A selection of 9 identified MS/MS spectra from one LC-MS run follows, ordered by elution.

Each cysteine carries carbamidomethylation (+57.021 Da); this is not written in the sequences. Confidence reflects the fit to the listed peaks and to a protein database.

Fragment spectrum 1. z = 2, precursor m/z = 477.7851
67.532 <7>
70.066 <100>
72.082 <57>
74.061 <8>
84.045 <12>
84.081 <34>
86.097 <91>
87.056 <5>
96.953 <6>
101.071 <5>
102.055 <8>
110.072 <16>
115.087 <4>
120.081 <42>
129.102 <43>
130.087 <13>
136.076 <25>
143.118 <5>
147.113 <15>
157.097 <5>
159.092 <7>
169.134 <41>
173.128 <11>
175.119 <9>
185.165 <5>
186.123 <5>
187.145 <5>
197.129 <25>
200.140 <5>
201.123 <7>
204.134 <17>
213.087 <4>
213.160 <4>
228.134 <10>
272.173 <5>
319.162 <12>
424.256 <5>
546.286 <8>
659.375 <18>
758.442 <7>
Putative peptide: VPVINIDGK, very high
Elemental formula: C43H75N11O13; Calculated mass: 953.5546 Da; Bond coverage: 6 of 8; Precursor neutral mass: 953.556 Da
Fragment ions: 70.07 (immonium P), 72.08 (immonium V), 84.08 (immonium K-NH3), 86.10 (immonium L/I), 87.06 (immonium N), 129.10 (y1-H2O), 130.09 (y1-NH3), 147.11 (y1), 169.13 (a2), 185.17 (int(VI-CO)), 186.12 (y2-H2O), 197.13 (b2), 200.14 (int(IN-CO)), 204.13 (y2), 213.16 (int(VI)), 228.13 (int(IN)), 319.16 (y3), 424.26 (int(PVIN)), 546.29 (y5), 659.38 (y6), 758.44 (y7)

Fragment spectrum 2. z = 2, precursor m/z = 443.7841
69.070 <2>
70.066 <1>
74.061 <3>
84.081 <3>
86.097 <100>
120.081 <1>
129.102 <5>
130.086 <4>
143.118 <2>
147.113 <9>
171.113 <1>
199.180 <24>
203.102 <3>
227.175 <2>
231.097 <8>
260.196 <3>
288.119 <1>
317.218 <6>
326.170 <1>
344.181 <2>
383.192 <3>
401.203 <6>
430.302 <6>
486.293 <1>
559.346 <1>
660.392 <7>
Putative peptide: LITELGIK, high or IITELGIK, very low
The sequence fits with Ile and with Leu.
Elemental formula: C41H75N9O12; Calculated mass: 885.5535 Da; Bond coverage: 6 of 7; Precursor neutral mass: 885.554 Da
Fragment ions for the leading candidate: 74.06 (immonium T), 84.08 (immonium K-NH3), 86.10 (immonium L/I), 129.10 (y1-H2O), 130.09 (y1-NH3), 143.12 (int(LG-CO)), 147.11 (y1), 171.11 (int(LG)), 199.18 (a2), 203.10 (int(TE-CO)), 227.18 (b2), 231.10 (int(TE)), 260.20 (y2), 317.22 (y3), 326.17 (int(ITE-H2O)), 344.18 (int(ITE)), 401.20 (int(TELG)), 430.30 (y4), 559.35 (y5), 660.39 (y6)

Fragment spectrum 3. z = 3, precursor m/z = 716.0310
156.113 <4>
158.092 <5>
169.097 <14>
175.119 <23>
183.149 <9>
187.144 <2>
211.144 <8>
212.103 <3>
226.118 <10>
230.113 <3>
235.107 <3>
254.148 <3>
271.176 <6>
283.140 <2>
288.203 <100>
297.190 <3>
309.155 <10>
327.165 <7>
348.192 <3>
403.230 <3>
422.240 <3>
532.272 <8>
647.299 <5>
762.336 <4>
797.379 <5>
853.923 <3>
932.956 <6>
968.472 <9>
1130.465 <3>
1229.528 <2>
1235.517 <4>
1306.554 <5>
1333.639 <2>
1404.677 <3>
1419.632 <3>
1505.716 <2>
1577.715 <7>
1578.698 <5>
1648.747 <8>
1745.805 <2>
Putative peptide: LPAGTIGYLVNRDDEEDLR, high
Elemental formula: C92H148N26O33; Calculated mass: 2145.0702 Da; Bond coverage: 8 of 18; Precursor neutral mass: 2145.071 Da
Fragment ions: 158.09 (y1-NH3), 169.10 (int(PA)), 175.12 (y1), 183.15 (a2), 211.14 (b2), 212.10 (int(AGT-H2O)), 226.12 (int(PAG)), 230.11 (int(AGT)), 271.18 (y2-NH3), 288.20 (y2), 327.17 (int(PAGT)), 403.23 (y3), 422.24 (b5-H2O), 532.27 (y4), 797.38 (y13 2+), 853.92 (y14 2+), 932.96 (y16 2+), 968.47 (y17 2+)

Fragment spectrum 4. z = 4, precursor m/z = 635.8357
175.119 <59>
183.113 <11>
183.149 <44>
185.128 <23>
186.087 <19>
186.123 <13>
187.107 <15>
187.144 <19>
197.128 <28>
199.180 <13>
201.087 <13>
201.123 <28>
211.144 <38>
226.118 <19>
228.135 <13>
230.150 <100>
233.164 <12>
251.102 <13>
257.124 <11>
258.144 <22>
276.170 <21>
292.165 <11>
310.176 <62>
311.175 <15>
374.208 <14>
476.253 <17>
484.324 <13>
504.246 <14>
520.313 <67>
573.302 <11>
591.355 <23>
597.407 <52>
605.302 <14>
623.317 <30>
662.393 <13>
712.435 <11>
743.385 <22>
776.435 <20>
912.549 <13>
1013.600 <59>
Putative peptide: FKAEFPVFDKVDVNGANAAPIYK, high
Elemental formula: C120H178N28O33; Calculated mass: 2539.3111 Da; Bond coverage: 8 of 22; Precursor neutral mass: 2539.314 Da
Fragment ions: 257.12 (int(ANA)), 276.17 (b2), 292.17 (y2-H2O), 310.18 (y2), 374.21 (int(PIY)), 476.25 (b4), 520.31 (y4), 591.36 (y5), 605.30 (b5-H2O), 623.32 (b5), 662.39 (y6), 776.44 (y7)

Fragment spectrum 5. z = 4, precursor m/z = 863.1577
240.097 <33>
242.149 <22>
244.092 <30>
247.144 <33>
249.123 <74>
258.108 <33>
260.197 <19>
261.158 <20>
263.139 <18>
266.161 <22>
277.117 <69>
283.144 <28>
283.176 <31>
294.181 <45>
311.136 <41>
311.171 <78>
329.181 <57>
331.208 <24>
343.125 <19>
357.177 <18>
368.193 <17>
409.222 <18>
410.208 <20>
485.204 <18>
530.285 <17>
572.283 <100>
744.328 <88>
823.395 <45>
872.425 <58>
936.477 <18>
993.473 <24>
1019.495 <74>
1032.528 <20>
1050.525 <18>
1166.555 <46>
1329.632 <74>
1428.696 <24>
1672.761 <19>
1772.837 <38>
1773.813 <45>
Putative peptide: NTIFESGTDAAFASHKTNEVYFFKGDYYAR, high
Elemental formula: C158H221N39O49; Calculated mass: 3448.6000 Da; Bond coverage: 10 of 29; Precursor neutral mass: 3448.602 Da
Fragment ions: 244.09 (int(NE)), 249.12 (int(FE-CO)), 258.11 (int(DAA)), 261.16 (int(IF)), 263.14 (int(VY)), 266.16 (int(HK)), 277.12 (int(FE)), 311.17 (b3-H2O), 329.18 (b3), 409.22 (y3), 410.21 (int(VYF)), 572.28 (y4), 744.33 (y6), 872.43 (y7), 1019.50 (y8), 1166.56 (y9), 1329.63 (y10), 1428.70 (y11), 1772.84 (y14)

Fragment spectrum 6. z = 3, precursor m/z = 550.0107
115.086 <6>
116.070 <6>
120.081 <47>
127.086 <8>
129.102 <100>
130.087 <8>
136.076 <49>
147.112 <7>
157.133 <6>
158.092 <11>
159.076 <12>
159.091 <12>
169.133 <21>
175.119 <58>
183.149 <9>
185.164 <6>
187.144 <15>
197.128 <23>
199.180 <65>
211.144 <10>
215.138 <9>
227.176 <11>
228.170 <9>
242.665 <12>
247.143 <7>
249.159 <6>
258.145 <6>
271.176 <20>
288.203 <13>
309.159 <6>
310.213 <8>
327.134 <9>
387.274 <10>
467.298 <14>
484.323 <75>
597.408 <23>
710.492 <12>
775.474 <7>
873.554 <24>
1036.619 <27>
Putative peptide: LITGVKYYILPVIR, high or LLTGVKYYILPVIR, very low
The sequence fits with Ile and with Leu.
Elemental formula: C81H134N18O18; Calculated mass: 1647.0123 Da; Bond coverage: 9 of 13; Precursor neutral mass: 1647.010 Da
Fragment ions for the leading candidate: 136.08 (immonium Y), 158.09 (y1-NH3), 159.08 (int(TG)), 169.13 (int(PV-CO)), 175.12 (y1), 183.15 (int(LP-CO)), 187.14 (int(IT-CO)), 197.13 (int(PV)), 199.18 (a2), 211.14 (int(LP)), 215.14 (int(IT)), 227.18 (b2), 228.17 (int(VK)), 242.67 (y4 2+), 258.15 (int(TGV)), 271.18 (y2-NH3), 288.20 (y2), 310.21 (b3-H2O), 327.13 (int(YY)), 387.27 (y3), 467.30 (y4-NH3), 484.32 (y4), 597.41 (y5), 710.49 (y6), 775.47 (b7), 873.55 (y7), 1036.62 (y8)

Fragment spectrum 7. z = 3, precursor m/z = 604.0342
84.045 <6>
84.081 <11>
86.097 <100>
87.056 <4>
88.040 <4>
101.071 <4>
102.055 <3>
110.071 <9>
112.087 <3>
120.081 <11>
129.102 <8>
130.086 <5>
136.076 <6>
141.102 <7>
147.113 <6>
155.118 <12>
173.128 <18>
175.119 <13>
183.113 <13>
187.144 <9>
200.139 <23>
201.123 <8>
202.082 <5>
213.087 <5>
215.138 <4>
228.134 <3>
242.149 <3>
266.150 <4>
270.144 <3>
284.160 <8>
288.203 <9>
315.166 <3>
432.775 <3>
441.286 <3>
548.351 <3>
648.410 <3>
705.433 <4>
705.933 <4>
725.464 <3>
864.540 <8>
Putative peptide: ISTVNSLTLPILRNLR, high
Elemental formula: C80H144N24O23; Calculated mass: 1809.0836 Da; Bond coverage: 7 of 15; Precursor neutral mass: 1809.081 Da
Fragment ions: 86.10 (immonium L/I), 87.06 (immonium N), 112.09 (immonium R-NH3), 173.13 (a2), 175.12 (y1), 183.11 (b2-H2O), 187.14 (int(LT-CO)), 200.14 (int(NL-CO)), 201.12 (b2), 202.08 (int(NS)), 215.14 (int(LT)), 228.13 (int(NL)), 284.16 (b3-H2O), 288.20 (y2), 315.17 (int(TVN)), 432.78 (y7-NH3 2+), 441.29 (y7 2+), 548.35 (y9 2+), 648.41 (y11 2+), 705.43 (y12 2+), 705.93 (y12 2+ iso1), 864.54 (y7-NH3)

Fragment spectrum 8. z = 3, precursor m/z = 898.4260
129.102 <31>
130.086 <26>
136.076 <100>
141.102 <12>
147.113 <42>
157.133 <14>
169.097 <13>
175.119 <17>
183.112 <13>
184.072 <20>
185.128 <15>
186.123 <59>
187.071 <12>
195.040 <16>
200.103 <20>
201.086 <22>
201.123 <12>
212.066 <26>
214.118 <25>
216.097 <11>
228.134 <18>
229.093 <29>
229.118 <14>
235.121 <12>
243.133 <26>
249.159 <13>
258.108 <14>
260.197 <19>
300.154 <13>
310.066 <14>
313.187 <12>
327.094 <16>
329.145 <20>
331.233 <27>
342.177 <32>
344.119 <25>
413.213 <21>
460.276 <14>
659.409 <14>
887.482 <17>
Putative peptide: NNDLEMTHFIEGEYLAEQVEAIK, high
Elemental formula: C118H181N29O41S; Calculated mass: 2692.2690 Da; Bond coverage: 7 of 22; Precursor neutral mass: 2692.256 Da
Fragment ions: 129.10 (y1-H2O), 130.09 (y1-NH3), 136.08 (immonium Y), 147.11 (y1), 212.07 (b2-NH3), 229.09 (b2), 260.20 (y2), 300.15 (int(IEG)), 327.09 (b3-NH3), 329.15 (int(AEQ)), 331.23 (y3), 344.12 (b3), 460.28 (y4), 887.48 (y8)

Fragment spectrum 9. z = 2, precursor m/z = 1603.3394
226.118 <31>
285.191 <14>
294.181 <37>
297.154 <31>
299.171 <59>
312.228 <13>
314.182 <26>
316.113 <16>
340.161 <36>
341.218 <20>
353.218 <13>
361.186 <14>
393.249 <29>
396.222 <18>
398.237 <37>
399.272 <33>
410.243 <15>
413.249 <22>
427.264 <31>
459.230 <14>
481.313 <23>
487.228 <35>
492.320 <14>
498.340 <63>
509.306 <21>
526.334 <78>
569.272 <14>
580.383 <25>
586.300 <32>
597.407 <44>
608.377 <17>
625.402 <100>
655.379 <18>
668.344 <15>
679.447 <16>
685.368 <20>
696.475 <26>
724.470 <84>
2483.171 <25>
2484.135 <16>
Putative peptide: KGQLVVVPQNFVVAEQAGEEEGLEYVVFK, high
Elemental formula: C147H229N35O45; Calculated mass: 3204.6707 Da; Bond coverage: 9 of 28; Precursor neutral mass: 3204.664 Da
Fragment ions: 226.12 (int(PQ)), 294.18 (y2), 297.15 (b3-NH3), 299.17 (int(GQL)), 312.23 (int(LVV)), 314.18 (b3), 316.11 (int(GEE)), 340.16 (int(PQN)), 341.22 (int(QLV)), 361.19 (int(NFV)), 393.25 (y3), 398.24 (int(GQLV)), 399.27 (a4), 410.24 (b4-NH3), 427.26 (b4), 487.23 (int(PQNF)), 492.32 (y4), 498.34 (a5), 509.31 (b5-NH3), 526.33 (b5), 586.30 (int(PQNFV)), 597.41 (a6), 608.38 (b6-NH3), 625.40 (b6), 655.38 (y5), 685.37 (int(PQNFVV)), 696.48 (a7), 724.47 (b7)

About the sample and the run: The proteins underwent trypsin digestion. Dissociation method: HCD.